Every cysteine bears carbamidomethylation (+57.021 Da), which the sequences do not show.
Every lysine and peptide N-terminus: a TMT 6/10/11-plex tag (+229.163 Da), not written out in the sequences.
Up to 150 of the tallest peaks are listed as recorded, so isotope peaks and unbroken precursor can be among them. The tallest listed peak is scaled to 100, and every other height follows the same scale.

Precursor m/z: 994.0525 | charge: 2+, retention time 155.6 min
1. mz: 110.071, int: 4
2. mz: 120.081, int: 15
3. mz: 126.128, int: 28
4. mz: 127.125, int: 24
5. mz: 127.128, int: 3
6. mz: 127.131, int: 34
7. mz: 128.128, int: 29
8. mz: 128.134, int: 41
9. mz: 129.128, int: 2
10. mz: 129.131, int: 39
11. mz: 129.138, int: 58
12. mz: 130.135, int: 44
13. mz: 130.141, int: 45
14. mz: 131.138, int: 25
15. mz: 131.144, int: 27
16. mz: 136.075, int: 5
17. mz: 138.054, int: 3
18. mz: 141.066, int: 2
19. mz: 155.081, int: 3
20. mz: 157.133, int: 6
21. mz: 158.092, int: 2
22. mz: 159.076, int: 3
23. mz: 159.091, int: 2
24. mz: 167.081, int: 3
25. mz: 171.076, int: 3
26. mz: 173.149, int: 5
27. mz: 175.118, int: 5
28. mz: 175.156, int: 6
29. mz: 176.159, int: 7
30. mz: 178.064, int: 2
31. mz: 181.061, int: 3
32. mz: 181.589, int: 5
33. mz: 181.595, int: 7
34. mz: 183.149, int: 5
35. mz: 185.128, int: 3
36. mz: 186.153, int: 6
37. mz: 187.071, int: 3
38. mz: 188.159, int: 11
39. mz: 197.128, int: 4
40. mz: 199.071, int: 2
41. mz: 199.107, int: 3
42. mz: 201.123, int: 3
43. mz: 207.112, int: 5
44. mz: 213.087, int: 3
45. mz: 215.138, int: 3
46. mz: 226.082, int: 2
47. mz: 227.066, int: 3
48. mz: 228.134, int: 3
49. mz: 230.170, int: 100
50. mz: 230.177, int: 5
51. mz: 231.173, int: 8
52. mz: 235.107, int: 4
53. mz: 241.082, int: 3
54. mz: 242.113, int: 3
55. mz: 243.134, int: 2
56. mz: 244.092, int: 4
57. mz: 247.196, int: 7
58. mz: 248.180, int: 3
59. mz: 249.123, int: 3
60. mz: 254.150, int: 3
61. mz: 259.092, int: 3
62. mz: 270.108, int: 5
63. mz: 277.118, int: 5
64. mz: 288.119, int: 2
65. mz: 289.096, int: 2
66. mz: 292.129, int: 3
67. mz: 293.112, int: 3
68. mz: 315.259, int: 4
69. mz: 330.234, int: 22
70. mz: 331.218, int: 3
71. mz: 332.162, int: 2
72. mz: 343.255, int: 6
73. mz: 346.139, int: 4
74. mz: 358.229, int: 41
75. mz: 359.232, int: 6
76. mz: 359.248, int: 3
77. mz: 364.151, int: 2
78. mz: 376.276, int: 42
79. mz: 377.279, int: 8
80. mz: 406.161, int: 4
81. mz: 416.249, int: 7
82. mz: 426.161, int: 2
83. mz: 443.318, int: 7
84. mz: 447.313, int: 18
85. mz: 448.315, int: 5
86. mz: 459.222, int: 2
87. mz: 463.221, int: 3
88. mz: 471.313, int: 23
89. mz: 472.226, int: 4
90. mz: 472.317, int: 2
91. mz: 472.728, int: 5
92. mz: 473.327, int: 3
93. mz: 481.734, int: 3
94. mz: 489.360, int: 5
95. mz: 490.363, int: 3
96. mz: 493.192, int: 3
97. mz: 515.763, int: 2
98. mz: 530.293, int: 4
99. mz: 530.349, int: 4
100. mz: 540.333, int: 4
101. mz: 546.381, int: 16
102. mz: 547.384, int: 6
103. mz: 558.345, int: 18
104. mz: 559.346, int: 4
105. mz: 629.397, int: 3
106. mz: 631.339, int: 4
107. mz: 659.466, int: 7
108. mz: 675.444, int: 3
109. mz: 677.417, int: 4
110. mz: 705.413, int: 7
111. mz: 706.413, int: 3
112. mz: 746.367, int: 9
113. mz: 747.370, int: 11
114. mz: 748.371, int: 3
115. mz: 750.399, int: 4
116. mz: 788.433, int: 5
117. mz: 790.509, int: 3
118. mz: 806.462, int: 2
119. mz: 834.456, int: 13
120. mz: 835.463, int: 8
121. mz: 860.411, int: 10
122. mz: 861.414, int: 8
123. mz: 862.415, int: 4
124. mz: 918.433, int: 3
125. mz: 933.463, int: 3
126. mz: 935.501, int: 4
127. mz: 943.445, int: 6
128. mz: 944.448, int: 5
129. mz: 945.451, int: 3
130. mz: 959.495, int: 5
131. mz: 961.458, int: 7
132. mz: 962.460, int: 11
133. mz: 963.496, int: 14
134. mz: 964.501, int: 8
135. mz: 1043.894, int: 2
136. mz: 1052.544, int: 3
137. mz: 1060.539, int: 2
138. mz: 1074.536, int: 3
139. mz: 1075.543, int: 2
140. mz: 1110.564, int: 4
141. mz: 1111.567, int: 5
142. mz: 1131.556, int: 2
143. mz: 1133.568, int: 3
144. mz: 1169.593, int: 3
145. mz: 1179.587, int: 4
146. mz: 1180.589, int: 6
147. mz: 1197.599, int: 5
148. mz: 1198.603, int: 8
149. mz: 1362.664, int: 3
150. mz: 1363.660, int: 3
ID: QLSFEEFSMLVAK
Est. probability: 99%
Not ruled out: n/a
Calculated mass: 1986.0902 Da
Bonds covered: 12 of 12
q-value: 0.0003
Measured neutral mass: 1986.090 Da
Stretches of unproven order: none
Identified fragments: 230.170 = cleaved tag, 129.138 = tag reporter, 130.141 = tag reporter, 130.135 = tag reporter, 376.276 = y1+, 128.134 = tag reporter, 358.229 = b1+, 129.131 = tag reporter, 127.131 = tag reporter, 128.128 = tag reporter, 126.128 = tag reporter, 131.144 = tag reporter, 131.138 = tag reporter, 127.125 = tag reporter, 471.313 = b2+, 330.234 = a1+, 447.313 = y2+, 558.345 = b3+, 546.381 = y3+, 120.081 = imm F, 963.496 = b6+, 834.456 = b5+, 377.279 = y1+ iso1, 231.173 = cleaved tag iso1, 964.501 = b6+ iso1, 835.463 = b5+ iso1, 705.413 = b4+, 659.466 = y4+, 443.318 = a2+, 547.384 = y3+ iso1, 359.232 = b1+ iso1, 1180.589 = b8-H2O+ iso1, 1197.599 = b8+, 1111.567 = b7+ iso1, 448.315 = y2+ iso1, 530.349 = a3+, 559.346 = b3+ iso1, 935.501 = a6+, 1179.587 = b8-H2O+, 540.333 = b3-H2O+, 346.139 = internal-SFE-H2O, 1110.564 = b7+, 406.161 = internal-FEE, 677.417 = a4+, 359.248 = y1-NH3+, 127.128 = tag reporter, 706.413 = b4+ iso1, 493.192 = internal-SFEE, 790.509 = y5+, 806.462 = a5+, 472.317 = b2+ iso1, 129.128 = tag reporter, 332.162 = internal-SML, 364.151 = internal-SFE
Probably mixed in: WNTDNTLGTEIAIEDQICQGLK (3+, m/z 993.18): 489.360 = y2+, 530.293 = b2+, 631.339 = b3+, 746.367 = b4+, 860.411 = b5+, 961.458 = b6+, 1074.536 = b7+, 1131.556 = b8+

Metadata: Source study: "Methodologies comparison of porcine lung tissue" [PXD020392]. In terms of species, the sample is from Sus scrofa domesticus. Proteins were subjected to digestion with trypsin. Mass spectrometer: Orbitrap Fusion Lumos. Fragmentation method: HCD.